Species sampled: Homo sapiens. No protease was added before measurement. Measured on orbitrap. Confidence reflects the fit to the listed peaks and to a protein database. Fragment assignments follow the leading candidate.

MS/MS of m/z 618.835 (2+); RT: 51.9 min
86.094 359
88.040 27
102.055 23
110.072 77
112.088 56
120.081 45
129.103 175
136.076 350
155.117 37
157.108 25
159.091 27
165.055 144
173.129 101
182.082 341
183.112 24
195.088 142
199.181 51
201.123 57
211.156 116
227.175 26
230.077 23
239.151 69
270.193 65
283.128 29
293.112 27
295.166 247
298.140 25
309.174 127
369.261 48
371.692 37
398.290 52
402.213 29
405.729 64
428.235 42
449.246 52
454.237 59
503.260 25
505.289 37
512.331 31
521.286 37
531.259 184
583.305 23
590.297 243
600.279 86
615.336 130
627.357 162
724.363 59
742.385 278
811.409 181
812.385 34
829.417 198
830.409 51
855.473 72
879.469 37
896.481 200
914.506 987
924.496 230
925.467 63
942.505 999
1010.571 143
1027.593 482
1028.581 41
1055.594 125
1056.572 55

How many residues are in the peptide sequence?
10 amino acid residues.

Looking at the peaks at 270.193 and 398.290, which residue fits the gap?
The spacing comes out at 128.097. That corresponds to lysine (K), residue mass 128.095.

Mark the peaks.
88.040 is imm(D); 112.088 is imm(R-17); 136.076 is imm(Y); 173.129 is internal SL-28; 182.082 is y1; 183.112 is internal SL-18; 199.181 is internal LL-28; 201.123 is internal SL; 227.175 is internal LL; 230.077 is internal ND; 270.193 is b2; 295.166 is y2; 371.692 is b6^2+; 398.290 is b3; 512.331 is b4; 627.357 is b5; 742.385 is b6; 811.409 is b7-18; 812.385 is b7-17; 829.417 is b7; 914.506 is a8; 924.496 is b8-18; 925.467 is b8-17; 942.505 is b8; 1027.593 is a9; 1055.594 is b9

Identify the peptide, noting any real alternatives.
1) RLKNDDSLLY [high]

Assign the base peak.
m/z 942.505 is labelled b8, which refers to the first 8 residues (RLKNDDSL), charge 1+.

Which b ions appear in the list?
b2, b3, b4, b5, b6, b7, b8 and b9.

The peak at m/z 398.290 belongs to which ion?
The ion b3 accounts for m/z 398.290: the first 3 residues (RLK), charge 1+.